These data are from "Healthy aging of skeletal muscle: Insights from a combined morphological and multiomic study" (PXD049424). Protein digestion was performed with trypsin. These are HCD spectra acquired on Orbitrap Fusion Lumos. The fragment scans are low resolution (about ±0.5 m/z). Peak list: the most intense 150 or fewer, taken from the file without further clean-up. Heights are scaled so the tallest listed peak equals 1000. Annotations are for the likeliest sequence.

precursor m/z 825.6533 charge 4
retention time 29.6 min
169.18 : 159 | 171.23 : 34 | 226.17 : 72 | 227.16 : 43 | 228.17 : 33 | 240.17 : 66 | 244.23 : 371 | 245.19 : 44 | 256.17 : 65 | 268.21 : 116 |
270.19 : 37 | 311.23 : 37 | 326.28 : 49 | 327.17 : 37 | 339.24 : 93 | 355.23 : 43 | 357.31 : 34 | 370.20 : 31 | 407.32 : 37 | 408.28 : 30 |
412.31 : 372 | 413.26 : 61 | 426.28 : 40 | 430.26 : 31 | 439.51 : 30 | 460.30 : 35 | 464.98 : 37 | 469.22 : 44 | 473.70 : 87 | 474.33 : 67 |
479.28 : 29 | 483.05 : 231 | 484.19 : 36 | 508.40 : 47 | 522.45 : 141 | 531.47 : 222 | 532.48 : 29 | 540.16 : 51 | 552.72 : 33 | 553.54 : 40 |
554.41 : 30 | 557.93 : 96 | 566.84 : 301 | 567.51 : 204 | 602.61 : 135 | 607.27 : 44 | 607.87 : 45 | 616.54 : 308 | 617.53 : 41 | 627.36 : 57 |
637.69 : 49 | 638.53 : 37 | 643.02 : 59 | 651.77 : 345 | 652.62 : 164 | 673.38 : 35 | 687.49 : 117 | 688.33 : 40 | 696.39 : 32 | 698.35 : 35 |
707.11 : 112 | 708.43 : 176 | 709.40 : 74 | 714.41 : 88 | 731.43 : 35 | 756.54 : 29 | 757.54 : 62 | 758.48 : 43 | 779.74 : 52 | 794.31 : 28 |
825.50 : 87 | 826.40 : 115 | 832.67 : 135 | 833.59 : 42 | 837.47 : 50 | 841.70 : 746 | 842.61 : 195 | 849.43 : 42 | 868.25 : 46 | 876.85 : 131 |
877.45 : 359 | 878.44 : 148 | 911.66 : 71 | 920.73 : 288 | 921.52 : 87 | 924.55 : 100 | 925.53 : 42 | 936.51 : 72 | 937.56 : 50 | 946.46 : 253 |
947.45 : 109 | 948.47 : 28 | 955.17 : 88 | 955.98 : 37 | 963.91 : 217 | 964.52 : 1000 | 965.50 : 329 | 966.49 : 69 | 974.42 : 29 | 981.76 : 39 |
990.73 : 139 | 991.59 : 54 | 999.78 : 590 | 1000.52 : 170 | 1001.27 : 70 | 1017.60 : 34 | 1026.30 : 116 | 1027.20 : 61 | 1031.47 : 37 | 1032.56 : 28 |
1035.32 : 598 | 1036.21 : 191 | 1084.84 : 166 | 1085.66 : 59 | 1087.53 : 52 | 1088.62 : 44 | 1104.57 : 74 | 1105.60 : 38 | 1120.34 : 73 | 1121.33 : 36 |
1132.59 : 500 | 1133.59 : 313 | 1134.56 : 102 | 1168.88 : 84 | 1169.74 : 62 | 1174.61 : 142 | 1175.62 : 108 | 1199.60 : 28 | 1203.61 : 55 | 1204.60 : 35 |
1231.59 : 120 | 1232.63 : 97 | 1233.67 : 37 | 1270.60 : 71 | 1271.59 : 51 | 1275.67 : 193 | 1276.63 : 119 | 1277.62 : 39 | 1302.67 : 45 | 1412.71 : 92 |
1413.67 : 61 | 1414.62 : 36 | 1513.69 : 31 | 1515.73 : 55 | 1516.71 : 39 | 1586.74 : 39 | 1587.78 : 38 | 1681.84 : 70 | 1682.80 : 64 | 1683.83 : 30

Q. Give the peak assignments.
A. 412.31 [y_4]; 708.43 [y_8]; 837.47 [y_9 +E]; 924.55 [y_10 +S]; 1087.53 [y_11 +Y]; 1174.61 [y_12 +S]; 1275.67 [y_13 +T]; 1412.71 [y_14 +H]; 707.11 [y_14 2+]; 1513.69 [y_15 +T]; 1681.84 [y_17 +PA]; 841.70 [y_17 2+]; 876.85 [y_18 2+ +A]; 920.73 [y_19 2+ +S]; 999.78 [y_21 2+ +AS]; 1035.32 [y_22 2+ +A]; 1084.84 [y_23 2+ +V]; 1168.88 [y_25 2+ +PA]; 469.22 [b_4]; 627.36 [b_6 +AS]; 714.41 [b_7 +S]; 877.45 [b_8 +Y]; 964.52 [b_9 +S]; 483.05 [b_9 2+]; 531.47 [b_10 2+ +P]; 1132.59 [b_11 +A]; 566.84 [b_11 2+]; 1231.59 [b_12 +V]; 616.54 [b_12 2+]; 1302.67 [b_13 +A]; 651.77 [b_13 2+]; 687.49 [b_14 2+ +A]; 832.67 [y_17-H2O 2+]; 955.17 [y_20-H2O 2+]; 990.73 [y_21-H2O 2+]; 696.39 [b_7-H2O]; 946.46 [b_9-H2O]; 244.23 [y_2 or b_2]; 963.91 [y_20 2+ or b_30 3+]; 413.26 [y_4 isotope]; 709.40 [y_8 isotope]; 878.44 [b_8 isotope]; 925.53 [y_10 isotope]; 965.50 [b_9 isotope]; 1088.62 [y_11 isotope]; 1133.59 [b_11 isotope]; 1175.62 [y_12 isotope]; 1232.63 [b_12 isotope]; 1276.63 [y_13 isotope]; 1413.67 [y_14 isotope]; 1682.80 [y_17 isotope]

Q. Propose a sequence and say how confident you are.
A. SRPQASSYSPAVAASSAPATHTSYSEGPAAPAPK (firm, 99%)

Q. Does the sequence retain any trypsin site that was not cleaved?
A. No missed sites.

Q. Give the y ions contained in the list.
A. y4, y8, y9, y10, y11, y12, y13, y14, y15, y17, y18, y19, y21, y22, y23 and y25.